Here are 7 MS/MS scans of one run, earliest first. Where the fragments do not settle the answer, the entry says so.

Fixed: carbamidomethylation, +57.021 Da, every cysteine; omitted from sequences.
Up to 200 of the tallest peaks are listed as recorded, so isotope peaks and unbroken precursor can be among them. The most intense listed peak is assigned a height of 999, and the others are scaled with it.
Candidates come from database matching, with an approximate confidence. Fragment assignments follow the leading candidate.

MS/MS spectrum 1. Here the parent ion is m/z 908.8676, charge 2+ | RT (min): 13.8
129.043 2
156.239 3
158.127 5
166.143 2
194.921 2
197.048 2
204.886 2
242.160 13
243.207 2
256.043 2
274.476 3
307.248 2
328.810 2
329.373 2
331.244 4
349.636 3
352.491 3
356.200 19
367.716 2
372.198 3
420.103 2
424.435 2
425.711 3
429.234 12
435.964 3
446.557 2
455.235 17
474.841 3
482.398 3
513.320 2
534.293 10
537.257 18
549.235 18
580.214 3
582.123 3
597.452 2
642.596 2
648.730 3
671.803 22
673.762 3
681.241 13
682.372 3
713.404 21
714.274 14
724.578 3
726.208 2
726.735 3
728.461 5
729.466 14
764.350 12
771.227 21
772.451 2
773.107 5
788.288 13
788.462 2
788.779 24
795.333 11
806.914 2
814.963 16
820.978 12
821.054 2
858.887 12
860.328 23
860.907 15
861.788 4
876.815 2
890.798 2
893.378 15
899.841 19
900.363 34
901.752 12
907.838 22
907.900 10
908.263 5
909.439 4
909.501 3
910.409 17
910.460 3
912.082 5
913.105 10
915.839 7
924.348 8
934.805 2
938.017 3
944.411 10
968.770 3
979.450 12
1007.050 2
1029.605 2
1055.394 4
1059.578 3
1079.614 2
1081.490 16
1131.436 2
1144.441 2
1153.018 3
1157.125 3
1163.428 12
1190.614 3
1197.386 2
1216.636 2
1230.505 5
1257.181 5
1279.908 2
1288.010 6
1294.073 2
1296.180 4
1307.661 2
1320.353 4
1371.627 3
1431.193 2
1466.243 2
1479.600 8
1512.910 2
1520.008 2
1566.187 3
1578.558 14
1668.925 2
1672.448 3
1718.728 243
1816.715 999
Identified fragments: nothing assigned
Leading candidate: unidentified
Measured neutral mass: 1815.721 Da

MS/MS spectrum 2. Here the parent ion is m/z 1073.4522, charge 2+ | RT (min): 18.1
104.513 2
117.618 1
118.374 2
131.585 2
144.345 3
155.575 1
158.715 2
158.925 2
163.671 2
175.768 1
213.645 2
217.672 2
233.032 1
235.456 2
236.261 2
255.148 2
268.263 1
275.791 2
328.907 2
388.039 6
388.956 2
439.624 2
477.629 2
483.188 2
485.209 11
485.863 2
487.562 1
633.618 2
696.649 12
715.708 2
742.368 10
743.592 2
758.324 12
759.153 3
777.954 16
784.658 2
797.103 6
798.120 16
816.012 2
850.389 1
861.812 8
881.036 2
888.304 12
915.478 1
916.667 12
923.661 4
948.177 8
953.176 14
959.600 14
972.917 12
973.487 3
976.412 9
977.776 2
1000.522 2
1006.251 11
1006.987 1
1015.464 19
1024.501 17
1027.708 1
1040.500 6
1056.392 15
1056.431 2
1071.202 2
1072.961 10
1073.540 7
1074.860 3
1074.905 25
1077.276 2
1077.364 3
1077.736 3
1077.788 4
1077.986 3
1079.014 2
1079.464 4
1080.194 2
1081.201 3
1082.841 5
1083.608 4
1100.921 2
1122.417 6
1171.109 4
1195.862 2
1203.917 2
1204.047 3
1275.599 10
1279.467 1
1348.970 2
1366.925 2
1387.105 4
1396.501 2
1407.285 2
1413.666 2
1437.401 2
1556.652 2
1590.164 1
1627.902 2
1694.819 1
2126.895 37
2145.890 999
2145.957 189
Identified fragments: nothing assigned
Leading candidate: no reliable match
Measured neutral mass: 2144.890 Da

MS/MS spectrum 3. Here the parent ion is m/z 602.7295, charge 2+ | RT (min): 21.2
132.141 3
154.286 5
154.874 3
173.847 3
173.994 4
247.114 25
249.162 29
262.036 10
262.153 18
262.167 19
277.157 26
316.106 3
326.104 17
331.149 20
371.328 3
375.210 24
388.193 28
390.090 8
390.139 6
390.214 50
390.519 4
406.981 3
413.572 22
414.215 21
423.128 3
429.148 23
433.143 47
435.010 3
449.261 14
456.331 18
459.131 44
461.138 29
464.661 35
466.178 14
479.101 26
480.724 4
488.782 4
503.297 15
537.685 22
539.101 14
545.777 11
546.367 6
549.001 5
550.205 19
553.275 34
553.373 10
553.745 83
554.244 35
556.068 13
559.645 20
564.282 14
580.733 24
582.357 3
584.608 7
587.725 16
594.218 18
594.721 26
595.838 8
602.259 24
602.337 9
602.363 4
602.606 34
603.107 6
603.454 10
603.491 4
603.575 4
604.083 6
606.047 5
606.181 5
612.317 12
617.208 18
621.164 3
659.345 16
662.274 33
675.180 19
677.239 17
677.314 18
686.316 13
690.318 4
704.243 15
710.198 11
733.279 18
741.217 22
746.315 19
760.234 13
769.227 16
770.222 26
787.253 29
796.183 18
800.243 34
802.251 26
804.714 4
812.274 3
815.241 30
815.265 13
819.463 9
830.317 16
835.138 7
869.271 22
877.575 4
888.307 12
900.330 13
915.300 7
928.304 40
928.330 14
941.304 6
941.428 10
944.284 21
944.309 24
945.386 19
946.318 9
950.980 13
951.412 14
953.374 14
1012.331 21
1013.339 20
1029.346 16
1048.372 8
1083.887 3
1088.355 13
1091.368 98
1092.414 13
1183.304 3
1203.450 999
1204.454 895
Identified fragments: nothing assigned
Leading candidate: none found
Measured neutral mass: 1203.444 Da

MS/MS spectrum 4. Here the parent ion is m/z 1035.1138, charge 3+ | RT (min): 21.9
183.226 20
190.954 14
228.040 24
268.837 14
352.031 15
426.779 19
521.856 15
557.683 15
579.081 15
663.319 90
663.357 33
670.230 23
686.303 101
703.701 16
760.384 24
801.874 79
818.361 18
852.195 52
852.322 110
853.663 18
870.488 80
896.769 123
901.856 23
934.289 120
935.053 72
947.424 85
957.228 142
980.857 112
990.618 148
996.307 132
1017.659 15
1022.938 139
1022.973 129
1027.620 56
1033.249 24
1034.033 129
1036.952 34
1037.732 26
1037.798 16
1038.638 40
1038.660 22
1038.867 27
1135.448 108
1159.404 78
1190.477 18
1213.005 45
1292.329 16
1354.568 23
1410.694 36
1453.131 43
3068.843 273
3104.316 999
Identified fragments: nothing assigned
Leading candidate: no confident match
Measured neutral mass: 3102.320 Da

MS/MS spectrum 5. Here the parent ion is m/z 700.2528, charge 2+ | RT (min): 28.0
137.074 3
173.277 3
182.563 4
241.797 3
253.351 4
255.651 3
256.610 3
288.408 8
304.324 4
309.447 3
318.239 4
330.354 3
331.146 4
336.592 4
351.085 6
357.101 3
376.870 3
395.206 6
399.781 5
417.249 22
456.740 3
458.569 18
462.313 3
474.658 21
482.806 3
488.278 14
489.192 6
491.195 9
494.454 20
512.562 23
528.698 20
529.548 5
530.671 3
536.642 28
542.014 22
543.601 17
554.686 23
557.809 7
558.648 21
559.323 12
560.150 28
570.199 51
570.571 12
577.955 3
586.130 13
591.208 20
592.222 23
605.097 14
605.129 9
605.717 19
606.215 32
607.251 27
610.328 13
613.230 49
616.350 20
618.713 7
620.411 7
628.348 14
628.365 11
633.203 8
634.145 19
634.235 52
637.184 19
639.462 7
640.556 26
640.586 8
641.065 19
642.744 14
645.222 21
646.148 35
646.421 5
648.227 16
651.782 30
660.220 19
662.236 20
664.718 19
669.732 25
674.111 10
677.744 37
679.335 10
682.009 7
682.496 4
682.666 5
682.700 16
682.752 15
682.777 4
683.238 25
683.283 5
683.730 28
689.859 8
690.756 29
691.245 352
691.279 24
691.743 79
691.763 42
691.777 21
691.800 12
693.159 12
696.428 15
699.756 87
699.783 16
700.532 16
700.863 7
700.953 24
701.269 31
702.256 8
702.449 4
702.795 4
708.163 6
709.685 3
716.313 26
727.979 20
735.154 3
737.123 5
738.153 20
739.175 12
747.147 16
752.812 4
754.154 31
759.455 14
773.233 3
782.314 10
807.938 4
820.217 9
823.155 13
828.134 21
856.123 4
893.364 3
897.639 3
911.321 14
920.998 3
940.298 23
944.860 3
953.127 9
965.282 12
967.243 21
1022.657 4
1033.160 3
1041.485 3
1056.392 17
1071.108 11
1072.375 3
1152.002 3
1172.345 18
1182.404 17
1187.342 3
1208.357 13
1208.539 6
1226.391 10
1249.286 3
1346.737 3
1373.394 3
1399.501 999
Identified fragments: nothing assigned
Leading candidate: no confident match
Measured neutral mass: 1398.491 Da

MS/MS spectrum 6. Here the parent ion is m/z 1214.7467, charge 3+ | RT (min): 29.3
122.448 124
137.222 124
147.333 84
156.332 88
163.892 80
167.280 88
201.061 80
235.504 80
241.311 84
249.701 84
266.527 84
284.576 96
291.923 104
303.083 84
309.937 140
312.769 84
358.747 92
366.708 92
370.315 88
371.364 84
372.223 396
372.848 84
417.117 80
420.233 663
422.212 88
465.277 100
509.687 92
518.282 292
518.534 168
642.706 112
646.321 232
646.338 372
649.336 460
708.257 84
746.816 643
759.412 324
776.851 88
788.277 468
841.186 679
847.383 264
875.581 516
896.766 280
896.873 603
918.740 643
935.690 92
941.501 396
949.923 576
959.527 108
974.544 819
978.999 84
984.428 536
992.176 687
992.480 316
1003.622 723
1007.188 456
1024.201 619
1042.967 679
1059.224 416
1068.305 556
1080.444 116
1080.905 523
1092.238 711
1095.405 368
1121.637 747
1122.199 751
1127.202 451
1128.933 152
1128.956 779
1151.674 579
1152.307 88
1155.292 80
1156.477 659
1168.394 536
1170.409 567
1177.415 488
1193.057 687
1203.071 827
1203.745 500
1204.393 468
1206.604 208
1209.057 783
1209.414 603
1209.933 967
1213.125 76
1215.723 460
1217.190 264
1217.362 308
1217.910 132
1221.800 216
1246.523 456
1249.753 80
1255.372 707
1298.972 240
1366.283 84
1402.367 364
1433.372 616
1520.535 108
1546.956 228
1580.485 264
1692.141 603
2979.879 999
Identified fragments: nothing assigned
Leading candidate: no peptide assigned
Measured neutral mass: 3641.218 Da

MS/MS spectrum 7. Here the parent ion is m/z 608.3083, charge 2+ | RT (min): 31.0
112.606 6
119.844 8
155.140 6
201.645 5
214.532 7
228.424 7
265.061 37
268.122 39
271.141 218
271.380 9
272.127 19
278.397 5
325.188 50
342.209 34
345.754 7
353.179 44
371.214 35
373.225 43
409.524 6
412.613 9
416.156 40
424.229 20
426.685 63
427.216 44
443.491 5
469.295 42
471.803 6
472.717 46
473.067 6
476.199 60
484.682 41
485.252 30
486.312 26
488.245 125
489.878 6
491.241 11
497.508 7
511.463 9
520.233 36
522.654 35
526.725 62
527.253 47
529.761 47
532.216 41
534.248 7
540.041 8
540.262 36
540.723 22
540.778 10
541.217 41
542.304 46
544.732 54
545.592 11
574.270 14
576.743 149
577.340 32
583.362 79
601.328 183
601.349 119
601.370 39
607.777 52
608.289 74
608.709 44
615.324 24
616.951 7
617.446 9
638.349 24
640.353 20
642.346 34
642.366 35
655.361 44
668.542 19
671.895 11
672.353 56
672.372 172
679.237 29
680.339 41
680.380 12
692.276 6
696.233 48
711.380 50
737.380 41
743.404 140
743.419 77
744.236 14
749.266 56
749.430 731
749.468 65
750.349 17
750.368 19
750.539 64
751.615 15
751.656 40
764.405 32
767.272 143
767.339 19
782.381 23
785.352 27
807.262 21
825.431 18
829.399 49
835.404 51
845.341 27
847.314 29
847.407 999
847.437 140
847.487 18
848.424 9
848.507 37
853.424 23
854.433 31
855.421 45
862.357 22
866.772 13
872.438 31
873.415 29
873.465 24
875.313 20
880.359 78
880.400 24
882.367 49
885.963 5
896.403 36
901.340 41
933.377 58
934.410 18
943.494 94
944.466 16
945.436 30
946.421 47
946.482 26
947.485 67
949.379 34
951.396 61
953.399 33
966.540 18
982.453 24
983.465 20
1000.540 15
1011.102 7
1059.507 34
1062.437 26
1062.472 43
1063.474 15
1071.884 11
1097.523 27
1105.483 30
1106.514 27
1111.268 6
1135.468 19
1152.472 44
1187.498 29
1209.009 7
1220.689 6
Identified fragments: nothing assigned
Leading candidate: unassigned
Measured neutral mass: 1214.602 Da

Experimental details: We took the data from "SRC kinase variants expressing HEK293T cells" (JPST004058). The sample is from Homo sapiens. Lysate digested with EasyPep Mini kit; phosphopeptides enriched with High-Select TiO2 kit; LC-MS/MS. The sample: strain: HEK293T; material: cell lysate; extract: TiO2 phosphopeptide enrichment. Peptides were generated by digestion with trypsin.